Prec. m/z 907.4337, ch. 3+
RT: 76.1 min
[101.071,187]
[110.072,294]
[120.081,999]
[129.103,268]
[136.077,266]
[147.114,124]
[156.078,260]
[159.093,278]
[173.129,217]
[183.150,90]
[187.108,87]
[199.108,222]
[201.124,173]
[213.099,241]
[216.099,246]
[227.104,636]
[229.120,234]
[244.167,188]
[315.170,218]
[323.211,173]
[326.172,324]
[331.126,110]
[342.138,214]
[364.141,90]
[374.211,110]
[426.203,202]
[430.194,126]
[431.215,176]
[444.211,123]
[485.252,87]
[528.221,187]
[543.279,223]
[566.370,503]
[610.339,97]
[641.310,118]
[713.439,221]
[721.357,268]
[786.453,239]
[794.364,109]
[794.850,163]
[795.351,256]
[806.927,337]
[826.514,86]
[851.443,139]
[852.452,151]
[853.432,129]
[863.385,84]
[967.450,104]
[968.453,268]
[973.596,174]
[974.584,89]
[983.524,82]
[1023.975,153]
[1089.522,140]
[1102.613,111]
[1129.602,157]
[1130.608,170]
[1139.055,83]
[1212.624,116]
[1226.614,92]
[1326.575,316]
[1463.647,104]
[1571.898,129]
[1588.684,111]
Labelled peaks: y1 +H at 156.078, y2 +G at 213.099, y3 +E at 342.138, y4 +W at 528.221, y5 +I at 641.310, y11 at 1326.575, y12 +H at 1463.647, y14++ +YV at 863.385, y16++ +PI at 968.453, y18++ +IE at 1089.522, y19++ +V at 1139.055, b2 +ID at 229.120, b4 +SQ at 444.211, b5 +V at 543.279, y17-H2O++ at 1023.975, b4-H2O at 426.203, a2 at 201.124, int PDI at 326.172, int DSQ at 331.126, int PIY at 374.211, int DSQV at 430.194, int PIYVH at 610.339, Imm-Q at 101.071, Imm-H at 110.072, Imm-F at 120.081, Imm-Y at 136.077, Imm-W at 159.093
Interpretation: IDSQVIEPIYVHPFDNPDIWEGH (firm, 99%)
Elemental formula: C126H178N30O38
Calculated mass: 2719.2918 Da
Mass error: -4.6 ppm
Share of listed intensity explained: 47%
Bonds covered: 12 of 22
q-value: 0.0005
Measured neutral mass: 2719.279 Da
Cleavage: one end was not made by the enzyme

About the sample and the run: Sample source (organism): Saccharomyces cerevisiae. Sample details: material: mitochondria; method: Orbitrap Exploris 480, DDA positive mode. Protease used: trypsin.